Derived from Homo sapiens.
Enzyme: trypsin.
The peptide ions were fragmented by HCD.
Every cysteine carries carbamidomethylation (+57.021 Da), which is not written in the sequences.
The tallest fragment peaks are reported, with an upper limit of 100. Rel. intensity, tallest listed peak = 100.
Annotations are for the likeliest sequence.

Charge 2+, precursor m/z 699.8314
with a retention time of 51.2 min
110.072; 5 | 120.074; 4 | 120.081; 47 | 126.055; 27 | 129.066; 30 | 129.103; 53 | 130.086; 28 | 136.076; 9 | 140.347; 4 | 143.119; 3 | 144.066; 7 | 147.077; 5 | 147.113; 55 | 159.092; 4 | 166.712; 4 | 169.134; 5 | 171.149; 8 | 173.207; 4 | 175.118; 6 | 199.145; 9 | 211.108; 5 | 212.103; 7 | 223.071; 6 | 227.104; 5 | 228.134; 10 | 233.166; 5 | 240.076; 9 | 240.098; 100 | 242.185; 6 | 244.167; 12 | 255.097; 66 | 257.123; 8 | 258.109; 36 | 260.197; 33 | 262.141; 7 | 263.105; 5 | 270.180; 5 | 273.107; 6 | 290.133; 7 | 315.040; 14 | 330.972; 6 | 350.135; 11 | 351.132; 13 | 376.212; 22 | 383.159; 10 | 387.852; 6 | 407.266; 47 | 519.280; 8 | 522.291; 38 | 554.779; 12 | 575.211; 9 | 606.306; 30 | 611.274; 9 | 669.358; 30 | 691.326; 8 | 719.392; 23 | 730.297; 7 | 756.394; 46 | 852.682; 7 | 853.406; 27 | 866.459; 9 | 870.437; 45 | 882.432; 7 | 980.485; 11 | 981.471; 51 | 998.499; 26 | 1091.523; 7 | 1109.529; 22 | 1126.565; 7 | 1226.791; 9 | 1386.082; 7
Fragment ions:
mz,ion
120.081,Imm-F
129.103,y1-H2O
130.086,y1-NH3
144.066,b1
147.113,y1
240.098,int EQ-H2O
242.185,y2-H2O
255.097,b2-H2O
257.123,int QQ
258.109,int EQ
260.197,y2
263.105,int FD
273.107,b2
350.135,int SFD
383.159,b3-H2O
407.266,y3
522.291,y4
554.779,y9-H2O++
669.358,y5
691.326,parent-NH3++
730.297,b6
756.394,y6
853.406,y7-NH3
870.437,y7
980.485,y8-H2O
981.471,y8-NH3
998.499,y8
1109.529,y9-NH3
1126.565,y9
Putative peptide: [+42.0106]-TEQQNSFDFLK (0.99)
Theoretical neutral mass: 1397.6463 Da
Precursor mass error: +1.4 ppm
Cleavages seen: 10 of 10
Species: Homo sapiens
Neutral mass: 1397.648 Da
Order taken from the database: none